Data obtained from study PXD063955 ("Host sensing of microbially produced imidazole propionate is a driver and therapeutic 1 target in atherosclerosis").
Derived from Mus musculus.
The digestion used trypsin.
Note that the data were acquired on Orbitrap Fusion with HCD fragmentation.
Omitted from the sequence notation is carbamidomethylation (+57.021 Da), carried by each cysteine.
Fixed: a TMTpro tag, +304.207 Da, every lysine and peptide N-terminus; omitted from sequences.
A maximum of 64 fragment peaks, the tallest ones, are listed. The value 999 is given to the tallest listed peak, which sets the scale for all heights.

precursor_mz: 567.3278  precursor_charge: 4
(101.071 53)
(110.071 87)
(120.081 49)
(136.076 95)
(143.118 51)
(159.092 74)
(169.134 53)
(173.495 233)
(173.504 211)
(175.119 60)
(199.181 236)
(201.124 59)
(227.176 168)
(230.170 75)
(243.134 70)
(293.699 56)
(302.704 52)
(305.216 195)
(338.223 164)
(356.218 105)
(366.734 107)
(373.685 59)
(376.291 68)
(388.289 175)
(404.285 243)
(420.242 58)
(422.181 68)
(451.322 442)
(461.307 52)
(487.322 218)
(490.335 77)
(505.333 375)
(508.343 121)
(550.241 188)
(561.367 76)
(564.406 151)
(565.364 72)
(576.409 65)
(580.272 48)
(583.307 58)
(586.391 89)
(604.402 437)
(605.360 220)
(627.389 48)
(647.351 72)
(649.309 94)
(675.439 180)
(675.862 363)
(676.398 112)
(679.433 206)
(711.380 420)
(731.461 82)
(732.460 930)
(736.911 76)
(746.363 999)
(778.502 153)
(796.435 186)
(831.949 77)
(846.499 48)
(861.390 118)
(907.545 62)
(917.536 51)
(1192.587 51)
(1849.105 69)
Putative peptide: VTVAGLAGKDPVQCSR (prob. 99%)
PTMs: only the fixed ones
Theoretical neutral mass: 2265.2760 Da
Explained intensity: 61%
Bonds covered: 14 of 15
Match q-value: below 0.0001
Protein: Parkinson disease protein 7 homolog (Park7, Q99LX0)
Observed mass: 2265.282 Da
Order not shown by the fragments: C14-S15
Peak labels: 175.12: y1 | 422.18: y3 | 550.24: y4 | 649.31: y5 | 746.36: y6 | 373.69: y6^2+ | 861.39: y7 | 647.35: y8^2+ | 675.86: y9^2+ | 711.38: y10^2+ | 796.44: y12^2+ | 831.95: y13^2+ | 404.29: b1 | 505.33: b2 | 604.40: b3 | 675.44: b4 | 732.46: b5 | 487.32: b2-18 | 586.39: b3-18 | 376.29: a1 | 576.41: a3 | 201.12: TV internal | 490.34: GK internal | 561.37: AGK internal | 605.36: GKD internal | 676.40: AGKD internal | 101.07: imm Q | 305.22: tag ion